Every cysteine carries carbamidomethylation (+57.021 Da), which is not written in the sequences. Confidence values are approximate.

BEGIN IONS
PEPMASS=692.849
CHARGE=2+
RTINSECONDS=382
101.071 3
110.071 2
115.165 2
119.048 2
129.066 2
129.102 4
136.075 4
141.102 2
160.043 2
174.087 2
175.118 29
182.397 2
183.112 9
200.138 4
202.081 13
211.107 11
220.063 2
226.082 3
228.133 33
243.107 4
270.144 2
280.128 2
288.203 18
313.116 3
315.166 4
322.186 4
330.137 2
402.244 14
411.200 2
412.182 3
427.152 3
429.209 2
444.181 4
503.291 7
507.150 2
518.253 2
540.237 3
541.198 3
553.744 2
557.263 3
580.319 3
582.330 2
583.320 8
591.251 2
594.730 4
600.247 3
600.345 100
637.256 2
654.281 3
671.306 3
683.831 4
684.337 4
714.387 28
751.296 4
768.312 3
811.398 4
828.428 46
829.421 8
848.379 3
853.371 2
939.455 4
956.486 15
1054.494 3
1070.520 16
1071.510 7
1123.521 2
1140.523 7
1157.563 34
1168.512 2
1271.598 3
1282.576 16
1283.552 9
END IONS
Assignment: INSNQNNPTNLR
Chance of being right: 99%
Close rivals: none
Matched intensity: 76%
Precursor neutral mass: 1383.683 Da
Stretches of unproven order: none
Peak assignments: imm. Q = 101.07; int NS-CO = 174.09; y1 = 175.12; a2 = 200.14; int NS = 202.08; b2-NH3 = 211.11; b2 = 228.13; int NQ = 243.11; y2 = 288.20; b3 = 315.17; int SNQ = 330.14; y3 = 402.24; b4-H2O = 411.20; b4-NH3 = 412.18; b4 = 429.21; int NSNQ = 444.18; y4 = 503.29; b5-NH3 = 540.24; b5 = 557.26; y5-H2O = 582.33; y5-NH3 = 583.32; y5 = 600.35; b6-NH3 = 654.28; b6 = 671.31; parent-NH3++ = 684.34; y6 = 714.39; y7-NH3 = 811.40; y7 = 828.43; y8-NH3 = 939.46; y8 = 956.49; y9 = 1070.52; y10-NH3 = 1140.52; y10 = 1157.56; y11 = 1271.60

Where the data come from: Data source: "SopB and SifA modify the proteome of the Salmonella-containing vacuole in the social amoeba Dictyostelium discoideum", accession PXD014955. The study covers Dictyostelium discoideum and Salmonella enterica subsp. enterica serovar Typhimurium str. 14028S. Recorded for this sample: fraction: gel slice 3. Protein digestion was performed with trypsin. Note that the data were acquired on Q Exactive with HCD fragmentation.